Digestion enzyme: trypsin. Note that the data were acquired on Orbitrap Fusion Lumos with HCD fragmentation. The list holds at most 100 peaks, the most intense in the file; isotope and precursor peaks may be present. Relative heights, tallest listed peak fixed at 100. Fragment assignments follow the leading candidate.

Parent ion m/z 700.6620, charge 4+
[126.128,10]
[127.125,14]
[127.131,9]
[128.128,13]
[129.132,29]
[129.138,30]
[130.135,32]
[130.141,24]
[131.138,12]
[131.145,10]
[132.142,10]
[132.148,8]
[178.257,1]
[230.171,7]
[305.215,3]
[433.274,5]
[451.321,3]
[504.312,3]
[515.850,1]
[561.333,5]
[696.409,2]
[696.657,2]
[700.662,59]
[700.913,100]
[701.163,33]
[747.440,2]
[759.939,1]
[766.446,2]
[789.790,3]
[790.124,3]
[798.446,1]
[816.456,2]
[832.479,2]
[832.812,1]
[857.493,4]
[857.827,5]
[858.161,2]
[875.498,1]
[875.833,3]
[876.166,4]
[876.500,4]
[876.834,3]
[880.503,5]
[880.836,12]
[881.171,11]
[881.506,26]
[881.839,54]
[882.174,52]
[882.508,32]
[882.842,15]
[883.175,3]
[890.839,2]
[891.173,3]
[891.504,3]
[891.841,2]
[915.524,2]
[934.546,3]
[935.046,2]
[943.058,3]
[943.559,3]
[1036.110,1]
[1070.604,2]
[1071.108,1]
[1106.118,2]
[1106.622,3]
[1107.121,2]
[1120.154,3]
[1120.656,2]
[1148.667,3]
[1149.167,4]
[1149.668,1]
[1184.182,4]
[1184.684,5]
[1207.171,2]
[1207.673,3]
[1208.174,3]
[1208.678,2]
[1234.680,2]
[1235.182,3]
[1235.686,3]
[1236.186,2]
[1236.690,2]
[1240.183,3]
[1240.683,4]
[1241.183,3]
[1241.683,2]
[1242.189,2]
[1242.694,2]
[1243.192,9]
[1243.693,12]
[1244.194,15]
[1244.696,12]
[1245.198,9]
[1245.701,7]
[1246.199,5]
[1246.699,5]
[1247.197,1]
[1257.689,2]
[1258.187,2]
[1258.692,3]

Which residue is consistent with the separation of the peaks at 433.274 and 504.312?
The residue matching the gap of 71.038 is alanine (A), residue mass 71.037.

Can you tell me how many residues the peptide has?
Number of residues: 17.

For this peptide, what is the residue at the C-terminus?
K, lysine.

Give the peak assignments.
y1 +K[TMTpro] (451.32), y3(2+) +FK[TMTpro] (515.85), y7(2+) (759.94), y10(2+) +PLR (943.06), y12(2+) +SV (1036.11), y14(2+) +PA (1120.15), y15(2+) +G (1148.67), y16(2+) +A (1184.18), y16(3+) (789.79), b1 +[TMTpro]-Q (433.27), b2 +A (504.31), b3 +G (561.33), b6 +PAS (816.46), b7 +V (915.52), y10-NH3(2+) (934.55), b6-H2O (798.45), prec-NH3(4+) (696.41), prec(4+) (700.66), intact tag (305.22), tag reporter (126.13), tag reporter (127.13), tag reporter (127.13), tag reporter (128.13), tag reporter (129.13), tag reporter (129.14), tag reporter (130.14), tag reporter (130.14), tag reporter (131.14), tag reporter (131.15), tag reporter (132.14), tag reporter (132.15), prec-NH3(4+) iso1 (696.66), prec(4+) iso1 (700.91), prec(4+) iso2 (701.16), y16(3+) iso1 (790.12), y10-NH3(2+) iso1 (935.05), y10(2+) iso1 (943.56), y14(2+) iso1 (1120.66), y15(2+) iso1 (1149.17), y15(2+) iso2 (1149.67), y16(2+) iso1 (1184.68)

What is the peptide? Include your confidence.
[TMTpro]-QAGPASVPLRTEEEFK[TMTpro]K[TMTpro]
Reliability: 99%

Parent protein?
Protein disulfide-isomerase A3 (Pdia3, P27773), residues 131 to 147.

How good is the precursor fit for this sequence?
Since the calculated m/z is 700.6601, the error works out to +2.7 ppm.

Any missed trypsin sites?
Missed cleavages: 2; C-terminal to R10 and K16.

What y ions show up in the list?
y1, y3, y7, y10, y12, y14, y15 and y16.